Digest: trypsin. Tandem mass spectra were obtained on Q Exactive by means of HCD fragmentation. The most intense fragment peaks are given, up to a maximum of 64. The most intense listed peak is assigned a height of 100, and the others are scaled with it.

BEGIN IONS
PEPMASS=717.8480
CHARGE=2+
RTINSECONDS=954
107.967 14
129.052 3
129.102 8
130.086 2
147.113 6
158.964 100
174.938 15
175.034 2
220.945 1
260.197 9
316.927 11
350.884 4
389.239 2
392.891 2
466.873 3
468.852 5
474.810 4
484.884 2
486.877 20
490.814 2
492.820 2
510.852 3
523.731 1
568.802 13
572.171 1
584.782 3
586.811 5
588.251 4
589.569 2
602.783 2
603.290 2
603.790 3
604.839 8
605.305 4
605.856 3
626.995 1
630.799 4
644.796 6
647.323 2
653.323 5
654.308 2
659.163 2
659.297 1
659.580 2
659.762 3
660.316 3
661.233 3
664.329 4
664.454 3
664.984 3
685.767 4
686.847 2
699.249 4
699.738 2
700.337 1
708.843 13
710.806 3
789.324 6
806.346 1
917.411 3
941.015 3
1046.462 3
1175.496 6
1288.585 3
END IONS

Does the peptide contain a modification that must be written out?
No modifications to list.

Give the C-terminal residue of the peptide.
Residue: lysine (K).

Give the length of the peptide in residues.
11 residues in total.

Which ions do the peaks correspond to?
147.113 -> y1 +K, 260.197 -> y2 +L, 389.239 -> y3 +E, 653.323 -> y10 2+, 789.324 -> b6, 917.411 -> b7 +K, 1046.462 -> b8 +E, 523.731 -> b8 2+, 1175.496 -> b9 +E, 588.251 -> b9 2+, 1288.585 -> b10 +L, 644.796 -> b10 2+, 129.102 -> y1-H2O, 130.086 -> y1-NH3, 708.843 -> parent-H2O 2+

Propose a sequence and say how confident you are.
ERMNEEKEELK
Probability correct: 99%

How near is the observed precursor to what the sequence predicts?
The theoretical m/z is 717.8483, which gives an error of -0.4 ppm.

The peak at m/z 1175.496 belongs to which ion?
For m/z 1175.496, the assignment is b9: the first 9 residues (ERMNEEKEE), charge 1+.

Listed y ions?
y1, y2, y3 and y10.